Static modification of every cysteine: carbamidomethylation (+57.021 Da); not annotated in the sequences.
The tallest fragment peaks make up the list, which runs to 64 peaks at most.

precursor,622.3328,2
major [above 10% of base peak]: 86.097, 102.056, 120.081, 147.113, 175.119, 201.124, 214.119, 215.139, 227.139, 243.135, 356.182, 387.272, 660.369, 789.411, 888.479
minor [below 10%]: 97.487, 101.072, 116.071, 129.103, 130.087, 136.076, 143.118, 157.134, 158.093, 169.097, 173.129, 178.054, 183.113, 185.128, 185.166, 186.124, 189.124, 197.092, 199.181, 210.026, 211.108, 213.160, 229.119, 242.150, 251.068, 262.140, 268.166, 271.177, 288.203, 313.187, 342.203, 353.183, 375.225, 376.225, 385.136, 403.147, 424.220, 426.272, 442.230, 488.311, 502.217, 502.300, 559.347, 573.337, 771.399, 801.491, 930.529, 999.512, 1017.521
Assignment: (+42.01)-ALEVESADVIR
Estimated confidence: 0.99
Also possible: none close
Modifications: acetylation on the N-terminus; Elemental formula: C53H90N14O20; Theoretical neutral mass: 1242.6456 Da; Intensity explained: 67%; Bond coverage: 9 of 10; Measured neutral mass: 1242.651 Da; Order taken from the database: A1-L2
What each peak is: 86.097 L/I immonium | 102.056 E immonium | 158.093 y1-NH3+ | 175.119 y1+ | 185.166 internal-VI-CO | 201.124 internal-EV-CO | 211.108 internal-EV-H2O | 213.160 internal-VI | 215.139 internal-LE-CO | 227.139 b2+ | 229.119 internal-EV | 243.135 internal-LE | 271.177 y2-NH3+ | 288.203 y2+ | 342.203 internal-LEV | 356.182 b3+ | 387.272 y3+ | 403.147 internal-ESAD | 502.300 y4+ | 573.337 y5+ | 660.369 y6+ | 771.399 y7-H2O+ | 789.411 y7+ | 888.479 y8+ | 999.512 y9-H2O+ | 1017.521 y9+

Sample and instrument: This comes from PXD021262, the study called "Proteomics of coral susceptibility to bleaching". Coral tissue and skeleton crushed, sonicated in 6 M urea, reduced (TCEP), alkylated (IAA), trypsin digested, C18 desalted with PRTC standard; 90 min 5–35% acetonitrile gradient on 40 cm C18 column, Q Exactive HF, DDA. Conditions of this sample: organism: Montipora capitata; material: coral tissue and skeletal matrix. Protease: trypsin. How were the ions fragmented? By HCD.